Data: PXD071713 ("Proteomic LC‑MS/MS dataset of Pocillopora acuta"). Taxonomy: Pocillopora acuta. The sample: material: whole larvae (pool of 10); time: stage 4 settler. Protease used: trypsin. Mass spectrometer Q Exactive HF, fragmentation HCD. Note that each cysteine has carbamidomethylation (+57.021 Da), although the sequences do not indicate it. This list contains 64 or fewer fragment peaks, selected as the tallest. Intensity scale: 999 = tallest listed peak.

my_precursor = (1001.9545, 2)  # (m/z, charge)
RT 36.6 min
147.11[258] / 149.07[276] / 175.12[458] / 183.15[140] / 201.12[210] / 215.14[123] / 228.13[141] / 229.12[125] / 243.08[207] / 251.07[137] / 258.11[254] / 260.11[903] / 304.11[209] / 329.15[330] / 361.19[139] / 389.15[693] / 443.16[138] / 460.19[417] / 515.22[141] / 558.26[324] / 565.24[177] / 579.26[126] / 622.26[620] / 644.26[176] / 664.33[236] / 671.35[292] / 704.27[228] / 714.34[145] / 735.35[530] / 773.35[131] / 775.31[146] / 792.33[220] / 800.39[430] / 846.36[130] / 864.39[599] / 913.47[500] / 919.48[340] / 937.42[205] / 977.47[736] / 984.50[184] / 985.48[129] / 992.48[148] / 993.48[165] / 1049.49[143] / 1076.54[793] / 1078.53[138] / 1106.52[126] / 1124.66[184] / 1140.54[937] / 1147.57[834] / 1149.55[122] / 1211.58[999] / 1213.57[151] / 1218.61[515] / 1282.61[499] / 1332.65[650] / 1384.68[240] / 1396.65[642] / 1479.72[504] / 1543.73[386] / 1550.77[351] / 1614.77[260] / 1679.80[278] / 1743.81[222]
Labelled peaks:
175.12: y1 +R
361.19: y3 +GE
565.24: y5 +GM(+15.99)
622.26: y6 +G
735.35: y7 +L
864.39: y8 +E
977.47: y9 +L
1140.54: y10 +Y
1211.58: y11 +A
1282.61: y12 +A
1396.65: y13 +N
1543.73: y14 +F
1614.77: y15 +A
1743.81: y16 +E
260.11: b2 +MQ
389.15: b3 +E
460.19: b4 +A
792.33: b7 +FNA
558.26: y6-CH4SO
671.35: y7-CH4SO
800.39: y8-CH4SO
913.47: y9-CH4SO
1076.54: y10-CH4SO
1147.57: y11-CH4SO
1218.61: y12-CH4SO
1332.65: y13-CH4SO
1479.72: y14-CH4SO
1550.77: y15-CH4SO
1679.80: y16-CH4SO
243.08: b2-NH3
443.16: b4-NH3
704.27: b6-NH3
775.31: b7-NH3
228.13: int(LGG)
258.11: int(QE)
329.15: int(QEA)
Assignment: MQEAFNAAYLELGGM(+15.99)GER
Probability correct: 99%
Runners-up: n/a
Modified residues: oxidation on M15
Formula: C85H131N23O29S2
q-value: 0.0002
Measured neutral mass: 2001.894 Da
Stretches of unproven order: M1-Q2, G14-M15, G16-E17